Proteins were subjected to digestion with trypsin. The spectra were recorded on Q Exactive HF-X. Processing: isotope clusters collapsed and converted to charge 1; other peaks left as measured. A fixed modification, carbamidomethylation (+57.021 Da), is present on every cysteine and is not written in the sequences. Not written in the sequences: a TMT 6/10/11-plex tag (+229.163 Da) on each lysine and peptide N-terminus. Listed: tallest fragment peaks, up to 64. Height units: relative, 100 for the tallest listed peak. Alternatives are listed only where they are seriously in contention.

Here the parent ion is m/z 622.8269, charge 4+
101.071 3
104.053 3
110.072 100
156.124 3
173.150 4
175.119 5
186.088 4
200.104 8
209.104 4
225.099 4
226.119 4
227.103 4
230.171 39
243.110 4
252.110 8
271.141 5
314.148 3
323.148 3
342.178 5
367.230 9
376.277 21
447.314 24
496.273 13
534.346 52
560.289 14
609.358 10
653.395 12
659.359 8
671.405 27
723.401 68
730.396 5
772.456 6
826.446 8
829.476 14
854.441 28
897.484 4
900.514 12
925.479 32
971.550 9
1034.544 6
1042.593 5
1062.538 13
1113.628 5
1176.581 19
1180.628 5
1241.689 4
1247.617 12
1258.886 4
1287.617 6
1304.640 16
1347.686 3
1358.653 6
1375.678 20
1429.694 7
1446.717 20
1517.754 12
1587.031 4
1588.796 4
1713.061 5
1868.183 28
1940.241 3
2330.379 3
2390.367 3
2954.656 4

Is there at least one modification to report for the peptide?
Nope.

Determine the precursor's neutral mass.
M = (m/z − 1.00728) × 4 = 2487.278 Da.

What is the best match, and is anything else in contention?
{"HELNMAHNAGAAAAAGTHSAK": 0.99}

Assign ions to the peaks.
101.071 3 n/a
104.053 3 imm(M)
110.072 100 imm(H)
156.124 3 n/a
173.150 4 n/a
175.119 5 n/a
186.088 4 int(NA)
200.104 8 int(AGA)
209.104 4 int(AH)
225.099 4 int(HS)
226.119 4 n/a
227.103 4 n/a
230.171 39 tag ion
243.110 4 int(NAG)
252.110 8 int(HN)
271.141 5 int(AGAA)
314.148 3 int(NAGA)
323.148 3 int(AHN)
342.178 5 n/a
367.230 9 b1
376.277 21 y1
447.314 24 y2
496.273 13 b2
534.346 52 y3
560.289 14 n/a
609.358 10 b3
653.395 12 y4-18
659.359 8 n/a
671.405 27 y4
723.401 68 b4
730.396 5 n/a
772.456 6 y5
826.446 8 a5
829.476 14 y6
854.441 28 b5
897.484 4 a6
900.514 12 y7
925.479 32 b6
971.550 9 y8
1034.544 6 a7
1042.593 5 y9
1062.538 13 b7
1113.628 5 y10
1176.581 19 b8
1180.628 5 n/a
1241.689 4 y12
1247.617 12 b9
1258.886 4 n/a
1287.617 6 b10-17
1304.640 16 b10
1347.686 3 a11
1358.653 6 b11-17
1375.678 20 b11
1429.694 7 b12-17
1446.717 20 b12
1517.754 12 b13
1587.031 4 n/a
1588.796 4 b14
1713.061 5 n/a
1868.183 28 n/a
1940.241 3 n/a
2330.379 3 n/a
2390.367 3 n/a
2954.656 4 n/a